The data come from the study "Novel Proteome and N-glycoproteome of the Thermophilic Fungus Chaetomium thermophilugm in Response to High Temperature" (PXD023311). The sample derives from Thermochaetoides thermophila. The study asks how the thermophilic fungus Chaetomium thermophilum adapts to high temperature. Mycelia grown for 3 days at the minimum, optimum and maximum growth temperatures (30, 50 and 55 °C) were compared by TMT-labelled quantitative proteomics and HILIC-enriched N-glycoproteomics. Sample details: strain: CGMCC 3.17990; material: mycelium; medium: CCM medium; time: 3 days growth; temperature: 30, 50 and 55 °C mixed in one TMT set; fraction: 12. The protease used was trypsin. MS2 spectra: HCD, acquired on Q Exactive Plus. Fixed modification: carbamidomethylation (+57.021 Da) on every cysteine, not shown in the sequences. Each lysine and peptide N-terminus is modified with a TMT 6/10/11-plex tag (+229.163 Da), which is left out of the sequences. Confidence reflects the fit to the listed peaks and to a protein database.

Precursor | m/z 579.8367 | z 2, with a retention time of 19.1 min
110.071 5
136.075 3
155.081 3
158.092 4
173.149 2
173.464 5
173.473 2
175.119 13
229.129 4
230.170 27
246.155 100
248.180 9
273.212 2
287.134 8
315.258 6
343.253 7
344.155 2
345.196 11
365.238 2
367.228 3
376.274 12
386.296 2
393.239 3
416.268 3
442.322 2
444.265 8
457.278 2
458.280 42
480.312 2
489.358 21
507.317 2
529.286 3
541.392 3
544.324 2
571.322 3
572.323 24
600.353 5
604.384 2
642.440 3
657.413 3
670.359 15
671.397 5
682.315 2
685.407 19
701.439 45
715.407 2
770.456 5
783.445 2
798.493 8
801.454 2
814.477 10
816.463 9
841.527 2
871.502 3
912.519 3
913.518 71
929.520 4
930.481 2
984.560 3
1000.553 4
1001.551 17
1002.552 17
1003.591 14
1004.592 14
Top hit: DVQILDAR
Probability: 99%
Modified residues: only the fixed ones
Molecular formula: C47[13C]4H88N13[15N]O16
Calculated monoisotopic mass: 1157.6607 Da
Explained intensity: 49%
Cleavages seen: 7 of 7
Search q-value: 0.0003
Protein match: Thiosulfate sulfurtransferase-like protein (CTHT_0048050, G0SAW7)
Position in protein: 229-236
Observed mass: 1157.659 Da
Annotation:
y1-NH3+: 158.092
y1+: 175.119
y2-NH3+: 229.129
intact tag: 230.170
y2+: 246.155
y3-NH3+: 344.155
b1+: 345.196
a2+: 416.268
b2+: 444.265
a3+: 544.324
prec-NH3++: 571.322
b3+: 572.323
a4+: 657.413
b4+: 685.407
y6+: 715.407
b5+: 798.493
y7+: 814.477
b6+: 913.518
b7+: 984.560